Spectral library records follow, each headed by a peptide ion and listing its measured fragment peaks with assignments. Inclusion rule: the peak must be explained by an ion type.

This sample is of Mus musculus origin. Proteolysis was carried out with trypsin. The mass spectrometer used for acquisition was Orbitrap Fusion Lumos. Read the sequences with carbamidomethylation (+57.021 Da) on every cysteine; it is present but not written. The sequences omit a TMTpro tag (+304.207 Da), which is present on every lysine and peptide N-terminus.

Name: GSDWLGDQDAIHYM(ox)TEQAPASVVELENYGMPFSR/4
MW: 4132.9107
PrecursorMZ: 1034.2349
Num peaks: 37
110.0710 343 imm H
120.0805 218 imm F
136.0755 261 imm Y
141.1019 155 int(AP-CO)
159.0917 138 imm W
169.0971 230 int(AP)
175.1188 417 y1
238.1184 525 int(PAS-H2O)
244.0925 134 int(DQ)
256.1290 195 int(PAS)
262.1508 165 y2
305.2143 524 intact tag
362.2361 105 b1
489.2455 310 y4-NH3
506.2722 999 y4
564.2951 498 b3
637.3127 196 y5
694.3341 510 y6
750.3748 549 b4
857.3966 315 y7
863.4573 433 b5
971.4396 409 y8
1061.4823 150 b16-H2O++
1100.4821 414 y9
1213.5645 523 y10
1278.5906 280 b9
1342.6089 475 y11
1349.6272 341 b10
1441.6711 286 y12
1462.7136 408 b11
1599.7716 514 b12
1762.8383 305 b13
1909.8651 246 b14
2139.9607 310 b16
2204.0166 457 b17-CH4SO
2268.0195 744 b17
2339.0542 876 b18
Confidence in the match: 0.99